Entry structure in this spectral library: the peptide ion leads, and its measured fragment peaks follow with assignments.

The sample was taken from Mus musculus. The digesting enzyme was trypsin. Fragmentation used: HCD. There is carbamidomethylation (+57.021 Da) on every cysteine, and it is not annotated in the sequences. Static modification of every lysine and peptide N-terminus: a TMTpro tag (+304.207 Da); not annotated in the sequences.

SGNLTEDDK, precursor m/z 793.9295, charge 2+
140.081[4], 158.092[4], 175.119[19], 200.139[3],
230.170[13], 232.177[8], 305.214[9] tag ion, 388.287[5],
392.246[13] b1, 437.213[5], 451.320[33] y1, 468.278[3],
518.306[3], 563.310[13] b3, 566.347[21] y2, 611.344[5],
611.833[100], 648.399[5] a4, 676.395[15] b4, 681.374[11] y3,
720.329[3], 721.332[4], 760.849[7], 761.854[23],
777.442[10] b5, 784.865[3], 784.924[12] p-H2O++, 785.415[8] p-NH3++,
810.415[10] y4, 820.436[4], 906.485[9] b6, 911.463[14] y5,
1021.510[23] b7, 1024.546[5] y6, 1042.534[3], 1043.536[5],
1048.547[4], 1061.523[9], 1062.518[12], 1065.548[3],
1066.538[5], 1068.541[6], 1136.537[26] b8, 1138.582[2] y7,
1154.549[5], 1195.495[3], 1195.610[9] y8, 1266.583[2],
1282.645[9], 1354.680[5], 1357.691[10], 1407.713[3],
1408.700[10], 1411.709[5], 1424.588[4], 1424.725[5],
1425.587[13], 1425.718[35], 1426.717[58], 1429.593[5],
1429.727[30], 1430.601[6], 1431.604[9], 1431.735[21]
Est. probability: 99%

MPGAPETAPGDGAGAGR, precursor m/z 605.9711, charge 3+
120.081[3], 122.071[3], 136.076[3], 138.066[2],
150.066[3], 155.082[2], 158.092[3] y1-NH3, 159.091[3],
167.093[11], 172.072[4], 175.119[15] y1, 194.104[7],
195.088[51], 199.108[3], 226.118[2] internal-PGA, 227.103[9],
286.136[6], 291.120[14], 292.104[2], 309.130[9],
310.140[17] internal-PET-H2O, 328.150[5] internal-PET, 379.183[10] y9++, 380.168[12],
401.178[2], 418.205[4], 436.255[13] b1, 466.260[2],
488.258[11] y6, 493.252[7], 531.288[7], 588.292[5],
590.330[7] b3, 596.805[20], 597.299[16], 603.284[3] y7,
624.293[2], 633.371[6] a4, 660.305[8] y8, 660.360[2],
661.366[47] b4, 679.331[4], 680.333[6], 701.343[2],
717.367[12], 718.370[22], 757.358[49] y9, 793.415[2],
828.392[4] y10, 830.453[5], 831.454[19], 901.486[8],
902.491[24], 907.458[2], 929.439[5] y11, 999.506[6],
1015.528[9], 1016.534[47], 1036.502[2], 1056.530[4],
1059.544[2] b8, 1072.552[12], 1073.555[100], 1084.520[4]
Est. probability: 99%

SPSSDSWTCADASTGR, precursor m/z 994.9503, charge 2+
158.092[6] y1-NH3, 159.092[5] Imm-W, 175.119[10] y1, 177.519[4],
203.198[4], 215.114[4] y2-NH3, 230.170[6], 232.140[3] y2,
233.180[4], 305.214[12] tag ion, 316.161[5] y3-NH3, 333.188[5] y3,
364.251[15] a1, 387.151[4] internal-PSSD, 391.243[3], 392.246[70] b1,
420.220[7] y4, 474.184[3] internal-PSSDS, 491.257[99] y5, 576.332[6] b3,
589.256[3] y6-NH3, 606.284[9] y6, 663.364[3] b4, 677.320[6] y7,
778.390[38] b5, 799.330[5] y15++, 837.353[10] y8, 865.422[9] b6,
938.399[15] y9, 972.938[8], 979.944[7], 985.945[35] p-H2O++,
1023.509[5] a7, 1033.493[4] b7-H2O, 1051.501[10] b7, 1107.398[5],
1124.476[9] y10, 1152.548[8] b8, 1193.498[4] y11-H2O, 1211.510[84] y11,
1308.527[3] y12-H2O, 1312.584[4] b9, 1326.539[8] y12, 1383.624[5] b10,
1413.573[9] y13, 1498.647[33] b11, 1500.604[8] y14, 1553.629[3],
1569.686[3] b12, 1579.644[6] y15-H2O, 1597.657[100] y15, 1684.685[14],
1756.722[8], 1759.732[9], 1784.733[4], 1809.745[7],
1810.739[13], 1813.745[6], 1814.759[8], 1826.760[17],
1827.758[68], 1828.757[95], 1831.769[38], 1857.762[4]
Est. probability: 99%